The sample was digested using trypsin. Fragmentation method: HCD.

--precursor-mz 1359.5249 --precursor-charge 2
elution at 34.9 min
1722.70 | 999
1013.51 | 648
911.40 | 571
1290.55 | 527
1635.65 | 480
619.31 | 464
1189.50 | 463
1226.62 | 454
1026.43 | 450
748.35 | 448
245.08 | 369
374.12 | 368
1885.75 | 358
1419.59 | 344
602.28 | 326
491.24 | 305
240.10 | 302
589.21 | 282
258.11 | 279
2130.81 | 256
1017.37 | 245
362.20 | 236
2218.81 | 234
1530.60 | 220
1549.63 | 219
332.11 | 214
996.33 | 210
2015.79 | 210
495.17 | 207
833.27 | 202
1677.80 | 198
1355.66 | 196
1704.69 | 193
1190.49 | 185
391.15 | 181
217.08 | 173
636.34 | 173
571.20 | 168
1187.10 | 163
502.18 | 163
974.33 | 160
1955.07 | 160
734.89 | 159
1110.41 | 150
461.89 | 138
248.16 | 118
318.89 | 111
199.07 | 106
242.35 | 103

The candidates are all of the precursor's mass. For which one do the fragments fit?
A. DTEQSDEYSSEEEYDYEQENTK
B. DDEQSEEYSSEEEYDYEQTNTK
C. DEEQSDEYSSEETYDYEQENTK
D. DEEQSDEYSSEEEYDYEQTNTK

Choice C, DEEQSDEYSSEETYDYEQENTK.

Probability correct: 0.99
Fragment annotation: 217.08 -> a2, 240.10 -> int EQ-H2O, 245.08 -> b2, 248.16 -> y2, 258.11 -> int EQ, 362.20 -> y3, 374.12 -> b3, 491.24 -> y4, 495.17 -> int SDEY, 502.18 -> b4, 571.20 -> b5-H2O, 589.21 -> b5, 602.28 -> y5-NH3, 619.31 -> y5, 748.35 -> y6, 833.27 -> b7, 911.40 -> y7, 996.33 -> b8, 1026.43 -> y8, 1189.50 -> y9, 1290.55 -> y10, 1419.59 -> y11, 1530.60 -> y12-H2O, 1635.65 -> y13, 1704.69 -> y14-H2O, 1722.70 -> y14, 1885.75 -> y15